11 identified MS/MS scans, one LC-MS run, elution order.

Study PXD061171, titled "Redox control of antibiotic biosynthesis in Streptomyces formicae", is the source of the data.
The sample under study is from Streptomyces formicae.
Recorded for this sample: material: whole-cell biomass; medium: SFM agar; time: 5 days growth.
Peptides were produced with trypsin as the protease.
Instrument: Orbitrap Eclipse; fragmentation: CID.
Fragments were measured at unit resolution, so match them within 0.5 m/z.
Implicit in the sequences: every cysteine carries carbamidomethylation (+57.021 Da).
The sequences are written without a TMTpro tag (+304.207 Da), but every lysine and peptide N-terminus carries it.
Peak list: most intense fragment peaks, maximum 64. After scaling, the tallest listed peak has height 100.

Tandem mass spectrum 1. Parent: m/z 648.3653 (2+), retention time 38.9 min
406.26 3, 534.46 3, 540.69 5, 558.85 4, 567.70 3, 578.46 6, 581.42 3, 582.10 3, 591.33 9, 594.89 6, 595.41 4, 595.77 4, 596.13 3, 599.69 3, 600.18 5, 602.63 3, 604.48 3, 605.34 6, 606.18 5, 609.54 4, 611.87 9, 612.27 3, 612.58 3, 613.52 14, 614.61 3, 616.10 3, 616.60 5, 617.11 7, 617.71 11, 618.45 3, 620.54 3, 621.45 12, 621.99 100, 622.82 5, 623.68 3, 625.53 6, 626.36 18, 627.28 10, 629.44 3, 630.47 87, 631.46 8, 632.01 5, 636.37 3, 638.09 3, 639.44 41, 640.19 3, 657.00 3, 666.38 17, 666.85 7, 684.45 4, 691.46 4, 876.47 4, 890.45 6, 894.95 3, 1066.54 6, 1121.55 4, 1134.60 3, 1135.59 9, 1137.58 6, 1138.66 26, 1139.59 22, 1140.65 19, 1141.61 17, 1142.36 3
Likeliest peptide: TATIGQGTSR
Assignment confidence: high
From protein: Activator of Hsp90 ATPase homologue 1/2-like C-terminal domain-containing protein (KY5_4593, A0A291QD42) | Precursor neutral mass: 1294.716 Da
Fragment ions: 406.26 [b1]; 578.46 [b3]; 605.34 [y6]; 639.44 [precursor-H2O^2+]; 691.46 [b4]; 876.47 [b6]; 890.45 [y9]; 1121.55 [b9]

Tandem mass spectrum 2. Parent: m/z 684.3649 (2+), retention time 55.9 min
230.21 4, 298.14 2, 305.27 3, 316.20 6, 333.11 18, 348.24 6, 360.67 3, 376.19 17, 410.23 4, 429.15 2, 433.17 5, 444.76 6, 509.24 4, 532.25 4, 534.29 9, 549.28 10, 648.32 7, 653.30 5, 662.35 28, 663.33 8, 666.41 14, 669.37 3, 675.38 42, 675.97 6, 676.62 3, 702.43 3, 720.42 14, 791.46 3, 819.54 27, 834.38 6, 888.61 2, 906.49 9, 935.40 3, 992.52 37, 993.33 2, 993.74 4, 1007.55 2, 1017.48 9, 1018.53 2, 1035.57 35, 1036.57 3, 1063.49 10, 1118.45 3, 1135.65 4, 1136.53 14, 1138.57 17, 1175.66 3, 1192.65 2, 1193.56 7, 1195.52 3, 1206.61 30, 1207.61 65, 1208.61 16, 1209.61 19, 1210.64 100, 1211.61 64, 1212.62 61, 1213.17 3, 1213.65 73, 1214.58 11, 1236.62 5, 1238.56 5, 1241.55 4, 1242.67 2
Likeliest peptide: AGTWVSETGR
Assignment confidence: very high
From protein: Alkaline phosphatase (KY5_2288c, A0A291Q712) | Precursor neutral mass: 1366.715 Da
Fragment ions: 316.20 [y3-NH3]; 333.11 [y3]; 348.24 [a1]; 376.19 [b1]; 433.17 [b2]; 532.25 [y5-NH3]; 534.29 [b3]; 549.28 [y5]; 648.32 [y6]; 675.38 [precursor-H2O^2+]; 702.43 [b4-H2O]; 720.42 [b4]; 791.46 [a5]; 819.54 [b5]; 834.38 [y7]; 888.61 [b6-H2O]; 906.49 [b6]; 935.40 [y8]; 992.52 [y9]; 993.33 [y9 isotope]; 1007.55 [a7]; 1017.48 [b7-H2O]; 1018.53 [b7-H2O isotope]; 1035.57 [b7]; 1036.57 [b7 isotope]; 1136.53 [b8]; 1175.66 [b9-H2O]; 1193.56 [b9]

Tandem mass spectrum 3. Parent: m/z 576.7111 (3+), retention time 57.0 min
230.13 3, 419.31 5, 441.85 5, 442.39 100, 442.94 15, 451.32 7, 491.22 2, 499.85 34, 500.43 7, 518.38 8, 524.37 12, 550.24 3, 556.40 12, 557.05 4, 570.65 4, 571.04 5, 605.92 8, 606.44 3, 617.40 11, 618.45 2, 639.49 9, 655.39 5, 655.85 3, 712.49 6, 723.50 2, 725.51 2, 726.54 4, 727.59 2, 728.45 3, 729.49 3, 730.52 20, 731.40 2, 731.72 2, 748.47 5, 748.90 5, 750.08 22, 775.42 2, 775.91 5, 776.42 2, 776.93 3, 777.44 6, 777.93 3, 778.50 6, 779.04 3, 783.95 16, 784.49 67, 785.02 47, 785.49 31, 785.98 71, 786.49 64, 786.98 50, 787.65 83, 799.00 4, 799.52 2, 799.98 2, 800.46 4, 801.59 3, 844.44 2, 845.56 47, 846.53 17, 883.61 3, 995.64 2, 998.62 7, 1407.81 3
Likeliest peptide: NVVIDKK
Assignment confidence: very high
Precursor neutral mass: 1727.111 Da
Fragment ions: 419.31 [b1]; 442.39 [y2^2+]; 451.32 [y1]; 499.85 [y3^2+]; 518.38 [b2]; 556.40 [y4^2+]; 605.92 [y5^2+]; 617.40 [b3]; 618.45 [b3 isotope]; 639.49 [b6^2+]; 655.39 [y6^2+]; 712.49 [b4-H2O]; 730.52 [b4]; 731.40 [b4 isotope]; 845.56 [b5]; 846.53 [b5 isotope]; 883.61 [y2]; 998.62 [y3]

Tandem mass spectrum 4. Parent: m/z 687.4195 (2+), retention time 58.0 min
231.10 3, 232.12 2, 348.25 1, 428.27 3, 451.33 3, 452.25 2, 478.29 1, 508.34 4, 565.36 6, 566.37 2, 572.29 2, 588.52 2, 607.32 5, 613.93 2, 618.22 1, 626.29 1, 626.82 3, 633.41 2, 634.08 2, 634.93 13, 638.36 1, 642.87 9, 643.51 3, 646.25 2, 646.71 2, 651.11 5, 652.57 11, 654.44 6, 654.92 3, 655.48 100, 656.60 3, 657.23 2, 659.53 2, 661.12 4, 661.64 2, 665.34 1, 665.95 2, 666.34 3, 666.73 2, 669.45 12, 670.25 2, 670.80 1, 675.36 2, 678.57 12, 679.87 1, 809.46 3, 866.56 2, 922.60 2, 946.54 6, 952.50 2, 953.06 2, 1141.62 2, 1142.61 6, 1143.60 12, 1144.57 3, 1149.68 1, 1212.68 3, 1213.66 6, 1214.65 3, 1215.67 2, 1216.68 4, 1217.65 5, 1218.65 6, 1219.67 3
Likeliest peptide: M[Oxidation]ISTIGK
Assignment confidence: high
From protein: Putative drug exporters of the RND superfamily (KY5_0283c, A0A291Q0P6) | Precursor neutral mass: 1372.824 Da
Fragment ions: 451.33 [y1]; 508.34 [y2]; 565.36 [b2]; 566.37 [b2 isotope]; 652.57 [b3]; 678.57 [precursor-H2O^2+]; 809.46 [y5]

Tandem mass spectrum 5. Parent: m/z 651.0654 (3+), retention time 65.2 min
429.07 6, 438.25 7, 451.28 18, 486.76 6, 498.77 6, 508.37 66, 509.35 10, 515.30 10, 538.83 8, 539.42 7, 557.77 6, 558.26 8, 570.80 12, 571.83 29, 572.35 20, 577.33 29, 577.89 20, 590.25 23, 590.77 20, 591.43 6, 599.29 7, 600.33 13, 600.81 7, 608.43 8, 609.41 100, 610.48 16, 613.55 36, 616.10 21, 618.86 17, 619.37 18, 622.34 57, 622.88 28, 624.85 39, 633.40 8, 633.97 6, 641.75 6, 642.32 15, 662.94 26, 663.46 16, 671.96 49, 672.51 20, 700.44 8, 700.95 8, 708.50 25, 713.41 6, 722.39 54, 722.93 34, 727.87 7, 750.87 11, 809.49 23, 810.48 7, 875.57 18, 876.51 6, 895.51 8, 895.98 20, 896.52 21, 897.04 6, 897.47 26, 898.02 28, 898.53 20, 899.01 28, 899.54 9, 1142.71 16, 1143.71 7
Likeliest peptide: RAETLPGITVTGK
Assignment confidence: very high
From protein: peptidyl-tRNA hydrolase (KY5_6215c, A0A291QIF4) | Precursor neutral mass: 1950.174 Da
Fragment ions: 438.25 [b5^2+]; 451.28 [y1]; 486.76 [b6^2+]; 508.37 [y2]; 509.35 [y2 isotope]; 515.30 [b7^2+ or b2-NH3]; 538.83 [y8^2+]; 571.83 [b8^2+]; 609.41 [y3]; 610.48 [y3 isotope]; 613.55 [b9-H2O^2+]; 622.34 [b9^2+]; 633.40 [a3]; 662.94 [b10-H2O^2+]; 671.96 [b10^2+]; 708.50 [y4]; 713.41 [b11-H2O^2+]; 722.39 [b11^2+]; 750.87 [b12^2+]; 809.49 [y5]; 810.48 [y5 isotope]; 875.57 [b5]; 876.51 [b5 isotope]; 1142.71 [b8]; 1143.71 [b8 isotope]

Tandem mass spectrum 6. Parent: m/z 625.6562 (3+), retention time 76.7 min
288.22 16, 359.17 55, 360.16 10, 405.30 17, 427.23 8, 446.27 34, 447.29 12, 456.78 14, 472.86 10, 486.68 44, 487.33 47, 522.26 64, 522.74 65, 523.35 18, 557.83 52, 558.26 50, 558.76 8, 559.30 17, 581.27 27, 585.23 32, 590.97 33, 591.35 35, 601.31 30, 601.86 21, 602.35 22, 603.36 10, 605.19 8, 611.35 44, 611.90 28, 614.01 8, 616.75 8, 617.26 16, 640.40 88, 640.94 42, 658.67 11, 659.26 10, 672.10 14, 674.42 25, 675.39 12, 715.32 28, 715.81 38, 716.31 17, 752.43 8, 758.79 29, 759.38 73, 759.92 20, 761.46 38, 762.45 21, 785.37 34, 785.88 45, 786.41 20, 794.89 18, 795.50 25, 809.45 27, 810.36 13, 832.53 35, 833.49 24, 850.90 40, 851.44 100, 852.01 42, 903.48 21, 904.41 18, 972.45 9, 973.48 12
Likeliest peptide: ADGGFGYAASDLSAIR
Assignment confidence: high
From protein: Arginine--tRNA ligase (argS, A0A291QCZ5) | Precursor neutral mass: 1873.947 Da
Fragment ions: 288.22 [y2]; 359.17 [y3]; 360.16 [y3 isotope]; 446.27 [y4]; 447.29 [y4 isotope]; 522.74 [b8^2+]; 557.83 [b9^2+]; 601.31 [b10^2+]; 605.19 [b4]; 674.42 [y6]; 675.39 [y6 isotope]; 715.81 [b12^2+]; 752.43 [b5]; 758.79 [b13^2+]; 761.46 [y7]; 762.45 [y7 isotope]; 809.45 [b6]; 810.36 [b6 isotope]; 832.53 [y8]; 833.49 [y8 isotope]; 850.90 [b15^2+]; 903.48 [y9]; 972.45 [b7]

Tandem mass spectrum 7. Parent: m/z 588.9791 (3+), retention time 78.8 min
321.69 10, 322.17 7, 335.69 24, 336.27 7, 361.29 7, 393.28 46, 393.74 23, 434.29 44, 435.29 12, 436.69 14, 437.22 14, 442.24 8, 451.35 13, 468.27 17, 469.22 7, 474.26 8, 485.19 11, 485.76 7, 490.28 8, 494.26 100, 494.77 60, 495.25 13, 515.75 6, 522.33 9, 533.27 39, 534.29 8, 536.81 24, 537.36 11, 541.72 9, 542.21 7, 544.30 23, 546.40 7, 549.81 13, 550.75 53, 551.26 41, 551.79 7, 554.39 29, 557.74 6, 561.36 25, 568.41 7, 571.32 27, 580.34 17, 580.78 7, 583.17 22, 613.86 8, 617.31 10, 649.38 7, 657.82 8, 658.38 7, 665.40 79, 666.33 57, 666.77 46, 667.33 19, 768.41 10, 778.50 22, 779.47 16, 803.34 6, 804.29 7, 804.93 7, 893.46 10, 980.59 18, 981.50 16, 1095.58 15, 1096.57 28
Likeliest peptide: EVHDSDLPVFFR
Assignment confidence: very high
From protein: Acetyltransferase (KY5_1792, A0A291Q4V0) | Precursor neutral mass: 1763.915 Da
Fragment ions: 322.17 [y2]; 335.69 [b3^2+]; 393.28 [b4^2+]; 434.29 [b1]; 435.29 [b1 isotope]; 436.69 [b5^2+]; 451.35 [y3-H2O]; 494.26 [b6^2+]; 533.27 [b2]; 534.29 [b2 isotope]; 550.75 [b7^2+]; 568.41 [y4]; 583.17 [precursor-H2O^3+]; 665.40 [y5]; 666.77 [y11^2+]; 778.50 [y6]; 893.46 [y7]; 980.59 [y8]; 1095.58 [y9]

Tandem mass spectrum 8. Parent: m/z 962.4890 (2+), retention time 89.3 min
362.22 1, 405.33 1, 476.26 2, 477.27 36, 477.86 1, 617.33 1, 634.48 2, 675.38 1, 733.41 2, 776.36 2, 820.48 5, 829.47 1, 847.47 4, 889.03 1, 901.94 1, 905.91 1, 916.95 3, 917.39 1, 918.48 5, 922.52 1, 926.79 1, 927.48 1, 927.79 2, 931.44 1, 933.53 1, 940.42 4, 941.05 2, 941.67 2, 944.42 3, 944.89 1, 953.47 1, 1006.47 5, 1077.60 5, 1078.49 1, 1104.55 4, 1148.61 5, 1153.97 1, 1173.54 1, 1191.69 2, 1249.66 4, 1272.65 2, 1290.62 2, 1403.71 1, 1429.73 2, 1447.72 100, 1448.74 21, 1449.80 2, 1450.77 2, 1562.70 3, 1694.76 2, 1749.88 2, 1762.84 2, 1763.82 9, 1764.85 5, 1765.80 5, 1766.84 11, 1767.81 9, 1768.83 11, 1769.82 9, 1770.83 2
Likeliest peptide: GDPTTAAWSVCWLR
Assignment confidence: very high
From protein: Ferredoxin reductase (KY5_2089c, A0A291Q6J7) | Precursor neutral mass: 1922.963 Da
Fragment ions: 477.27 [b2]; 675.38 [b4]; 733.41 [y5]; 820.48 [y6]; 829.47 [b6-H2O]; 847.47 [b6]; 918.48 [b7]; 1006.47 [y7]; 1077.60 [y8]; 1078.49 [y8 isotope]; 1104.55 [b8]; 1148.61 [y9]; 1191.69 [b9]; 1249.66 [y10]; 1272.65 [b10-H2O]; 1290.62 [b10]; 1447.72 [y12]; 1448.74 [y12 isotope]; 1562.70 [y13]; 1749.88 [b13]

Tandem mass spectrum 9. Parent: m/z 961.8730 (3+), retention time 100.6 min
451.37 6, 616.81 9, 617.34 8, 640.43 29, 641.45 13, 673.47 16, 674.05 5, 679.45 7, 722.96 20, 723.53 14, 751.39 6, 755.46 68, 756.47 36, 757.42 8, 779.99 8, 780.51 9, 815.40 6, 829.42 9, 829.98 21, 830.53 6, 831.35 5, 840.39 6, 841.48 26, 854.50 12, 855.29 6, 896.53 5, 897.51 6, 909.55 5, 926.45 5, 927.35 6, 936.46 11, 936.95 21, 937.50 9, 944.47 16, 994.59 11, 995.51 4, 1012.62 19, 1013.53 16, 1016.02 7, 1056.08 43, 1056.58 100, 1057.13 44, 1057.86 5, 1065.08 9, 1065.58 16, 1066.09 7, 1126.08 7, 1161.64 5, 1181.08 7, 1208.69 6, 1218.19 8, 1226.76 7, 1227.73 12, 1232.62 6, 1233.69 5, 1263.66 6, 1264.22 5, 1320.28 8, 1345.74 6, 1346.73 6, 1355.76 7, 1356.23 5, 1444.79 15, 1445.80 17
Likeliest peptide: LIDATEGEVLVGGVDVGTVDPALLAR
Assignment confidence: high
From protein: Lipid A export ATP-binding/permease protein MsbA (KY5_2522, A0A291Q6X6) | Precursor neutral mass: 2882.597 Da
Fragment ions: 616.81 [b9^2+]; 640.43 [y6]; 641.45 [y6 isotope]; 673.47 [b10^2+]; 722.96 [b11^2+]; 755.46 [y7]; 756.47 [y7 isotope]; 779.99 [b13^2+]; 829.42 [b14^2+]; 854.50 [y8]; 936.95 [b16^2+]; 994.59 [y10-H2O]; 995.51 [y10-H2O isotope]; 1012.62 [y10]; 1056.58 [b19-H2O^2+]; 1065.58 [b19^2+]; 1208.69 [y12-H2O]; 1226.76 [y12]; 1232.62 [b9]; 1345.74 [b10]; 1346.73 [b10 isotope]; 1444.79 [b11]

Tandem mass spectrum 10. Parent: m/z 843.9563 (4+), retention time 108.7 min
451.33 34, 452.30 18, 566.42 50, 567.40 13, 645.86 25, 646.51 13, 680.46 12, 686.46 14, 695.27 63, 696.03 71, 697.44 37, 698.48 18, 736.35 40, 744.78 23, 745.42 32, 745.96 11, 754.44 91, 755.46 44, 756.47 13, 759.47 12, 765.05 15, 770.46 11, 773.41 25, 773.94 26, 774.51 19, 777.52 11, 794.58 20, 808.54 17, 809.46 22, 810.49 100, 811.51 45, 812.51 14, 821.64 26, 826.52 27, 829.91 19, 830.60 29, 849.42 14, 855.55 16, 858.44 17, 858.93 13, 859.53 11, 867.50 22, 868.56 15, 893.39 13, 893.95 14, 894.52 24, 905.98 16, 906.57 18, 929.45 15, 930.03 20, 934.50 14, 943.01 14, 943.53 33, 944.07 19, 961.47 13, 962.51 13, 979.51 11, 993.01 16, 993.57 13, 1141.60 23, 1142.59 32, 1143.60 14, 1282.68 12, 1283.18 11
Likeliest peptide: FEAGTPPVSQAVGLGAAVDYLSAIGMDK
Assignment confidence: high
From protein: cysteine desulfurase (KY5_1842c, A0A291Q4Z5) | Precursor neutral mass: 3371.796 Da
Fragment ions: 451.33 [y1]; 566.42 [y2]; 567.40 [y2 isotope]; 697.44 [y3]; 698.48 [y3 isotope]; 754.44 [y4]; 755.46 [y4 isotope]; 810.49 [b5]; 811.51 [b5 isotope]; 858.44 [b15^2+ or y14^2+]; 867.50 [y5]; 868.56 [y5 isotope]; 893.95 [b16^2+]; 929.45 [b17^2+]; 943.01 [y16^2+]; 1282.68 [y23^2+]

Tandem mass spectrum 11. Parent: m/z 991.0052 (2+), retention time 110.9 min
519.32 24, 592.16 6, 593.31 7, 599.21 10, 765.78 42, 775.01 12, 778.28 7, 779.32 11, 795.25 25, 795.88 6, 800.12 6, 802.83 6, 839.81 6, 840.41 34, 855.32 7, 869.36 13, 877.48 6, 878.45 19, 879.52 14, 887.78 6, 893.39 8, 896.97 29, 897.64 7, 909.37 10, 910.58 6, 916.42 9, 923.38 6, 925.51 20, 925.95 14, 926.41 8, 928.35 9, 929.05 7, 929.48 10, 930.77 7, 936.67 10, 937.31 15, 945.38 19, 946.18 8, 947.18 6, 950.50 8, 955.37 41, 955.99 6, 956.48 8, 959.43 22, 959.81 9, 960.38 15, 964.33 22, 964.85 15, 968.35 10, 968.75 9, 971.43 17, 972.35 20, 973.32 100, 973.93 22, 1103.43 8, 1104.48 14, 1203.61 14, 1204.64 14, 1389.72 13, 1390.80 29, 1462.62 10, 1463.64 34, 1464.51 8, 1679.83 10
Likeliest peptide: TLPDFPDLWTGMLGN
Assignment confidence: high
From protein: 3-phosphoshikimate 1-carboxyvinyltransferase (aroA, A0A291QFR3) | Precursor neutral mass: 1979.996 Da
Fragment ions: 519.32 [b2]; 592.16 [y6]; 778.28 [y7]; 878.45 [b5]; 1103.43 [y10]; 1203.61 [b8]; 1389.72 [b9]; 1462.62 [y13]